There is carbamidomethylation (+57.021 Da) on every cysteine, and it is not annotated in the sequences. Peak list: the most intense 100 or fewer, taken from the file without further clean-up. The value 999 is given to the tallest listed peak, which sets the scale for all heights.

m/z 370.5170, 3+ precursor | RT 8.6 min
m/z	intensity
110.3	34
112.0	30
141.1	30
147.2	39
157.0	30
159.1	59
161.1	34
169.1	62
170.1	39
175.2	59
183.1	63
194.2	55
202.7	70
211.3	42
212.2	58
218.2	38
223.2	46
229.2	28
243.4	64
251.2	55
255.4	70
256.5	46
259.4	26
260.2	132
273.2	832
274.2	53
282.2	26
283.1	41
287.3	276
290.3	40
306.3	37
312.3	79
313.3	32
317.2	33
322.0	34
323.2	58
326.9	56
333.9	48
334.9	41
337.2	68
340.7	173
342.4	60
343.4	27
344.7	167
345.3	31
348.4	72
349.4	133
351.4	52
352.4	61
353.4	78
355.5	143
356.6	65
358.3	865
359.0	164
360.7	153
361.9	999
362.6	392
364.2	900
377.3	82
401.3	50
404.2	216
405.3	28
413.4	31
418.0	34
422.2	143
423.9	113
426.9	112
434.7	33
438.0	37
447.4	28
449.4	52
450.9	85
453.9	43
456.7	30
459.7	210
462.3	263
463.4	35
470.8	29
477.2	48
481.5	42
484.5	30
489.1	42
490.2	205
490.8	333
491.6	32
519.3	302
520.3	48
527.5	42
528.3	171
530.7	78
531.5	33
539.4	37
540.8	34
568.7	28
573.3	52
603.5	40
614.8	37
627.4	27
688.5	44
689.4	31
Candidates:
- EGAHPVDWAK [high]
Modified residues: none | Calculated monoisotopic mass: 1108.5302 Da | Share of listed intensity explained: 28% | Cleavages seen: 7 of 9 | Source protein: Kinteoplast poly(A) polymerase complex 1 subunit (Tb11.01.7510, Q381K1) | Protein positions: 374-383 | Order taken from the database: P5-V6, A9-K10
Interpreted peaks:
218.2  y(2)
260.2  y(4)(2+)
287.3  b(6)-H2O(2+)
344.7  b(7)-H2O(2+)
349.4  y(6)-H2O(2+)
358.3  y(6)(2+)
377.3  b(4)-H2O
404.2  y(3)
405.3  y(3) 13C
426.9  y(7)(2+)
462.3  y(8)(2+)
490.8  y(9)(2+)
519.3  y(4)
520.3  y(4) 13C

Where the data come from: Species sampled: Trypanosoma brucei brucei TREU927. Conditions of this sample: strain: TREU927; material: affinity-purified mitoribosomal small subunit assembly intermediate. Protease used: trypsin. Mass spectrometer: LTQ Orbitrap Elite. Fragment m/z values are accurate only to about 0.5.